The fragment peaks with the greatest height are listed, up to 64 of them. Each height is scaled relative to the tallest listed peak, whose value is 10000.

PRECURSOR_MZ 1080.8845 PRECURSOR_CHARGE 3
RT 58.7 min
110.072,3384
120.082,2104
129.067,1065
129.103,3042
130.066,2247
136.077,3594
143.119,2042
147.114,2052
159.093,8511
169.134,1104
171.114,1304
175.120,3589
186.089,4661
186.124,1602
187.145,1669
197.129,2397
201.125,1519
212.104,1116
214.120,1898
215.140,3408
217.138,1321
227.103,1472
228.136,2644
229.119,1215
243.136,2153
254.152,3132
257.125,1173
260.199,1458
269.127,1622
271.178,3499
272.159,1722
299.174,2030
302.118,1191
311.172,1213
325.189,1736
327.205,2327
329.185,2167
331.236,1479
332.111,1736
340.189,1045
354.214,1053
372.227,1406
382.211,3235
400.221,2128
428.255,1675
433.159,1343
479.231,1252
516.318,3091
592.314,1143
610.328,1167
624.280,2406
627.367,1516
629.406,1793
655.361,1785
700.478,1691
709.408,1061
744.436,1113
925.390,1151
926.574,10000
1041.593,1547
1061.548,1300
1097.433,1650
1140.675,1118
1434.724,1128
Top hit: KELFHPPAGWDWDGDWYVDPELSVLIR
Posterior probability: 0.60
Fragment annotation: 110.072: imm H | 120.082: imm F | 136.077: imm Y | 159.093: imm W | 175.120: y1 | 271.178: y2-NH3 | 340.189: internal PEL | 624.280: internal PPAGWD | 627.367: a5 | 655.361: b5 | 700.478: y6 | 926.574: y8 | 1041.593: y9 | 1140.675: y10

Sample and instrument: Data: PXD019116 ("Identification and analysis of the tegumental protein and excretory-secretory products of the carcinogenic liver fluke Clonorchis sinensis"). The study covers Rattus norvegicus and Clonorchis sinensis. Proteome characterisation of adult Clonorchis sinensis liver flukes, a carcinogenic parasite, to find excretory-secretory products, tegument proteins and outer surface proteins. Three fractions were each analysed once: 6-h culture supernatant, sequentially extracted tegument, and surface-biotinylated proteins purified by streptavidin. Conditions of this sample: time: adult stage. The proteins underwent trypsin digestion. Measured on LTQ Orbitrap Elite.